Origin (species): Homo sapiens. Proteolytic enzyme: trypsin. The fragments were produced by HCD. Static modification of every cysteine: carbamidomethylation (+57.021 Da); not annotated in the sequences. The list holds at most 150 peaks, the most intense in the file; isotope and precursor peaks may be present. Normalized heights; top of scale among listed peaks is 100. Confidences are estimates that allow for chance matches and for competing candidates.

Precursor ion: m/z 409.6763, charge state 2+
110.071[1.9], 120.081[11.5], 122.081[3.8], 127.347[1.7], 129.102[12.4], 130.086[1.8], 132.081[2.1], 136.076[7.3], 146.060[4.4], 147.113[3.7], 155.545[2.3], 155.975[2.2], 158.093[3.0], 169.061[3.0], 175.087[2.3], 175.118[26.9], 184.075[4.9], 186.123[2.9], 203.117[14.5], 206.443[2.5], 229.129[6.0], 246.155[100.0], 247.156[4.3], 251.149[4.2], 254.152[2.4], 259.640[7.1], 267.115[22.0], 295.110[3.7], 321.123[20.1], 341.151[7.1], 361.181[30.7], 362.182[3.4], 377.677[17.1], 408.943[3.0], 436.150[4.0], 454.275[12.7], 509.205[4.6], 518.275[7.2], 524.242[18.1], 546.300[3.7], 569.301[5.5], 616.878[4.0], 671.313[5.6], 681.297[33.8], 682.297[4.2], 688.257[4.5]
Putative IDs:
1. M(ox)FYDAR [firm, 99%]
Chemical formula: C36H51N9O11S; Calculated monoisotopic mass: 817.3429 Da; Error: -5.9 ppm; Explained intensity: 57%; Bond coverage: 5 of 5; Measured neutral mass: 817.338 Da
Annotated peaks: 120.081 immonium F; 136.076 immonium Y; 158.093 y1-NH3; 175.118 y1; 229.129 y2-NH3; 246.155 y2; 247.156 y2 isotope; 267.115 a2; 295.110 b2; 361.181 y3; 362.182 y3 isotope; 377.677 parent-CH4SO++; 524.242 y4; 671.313 y5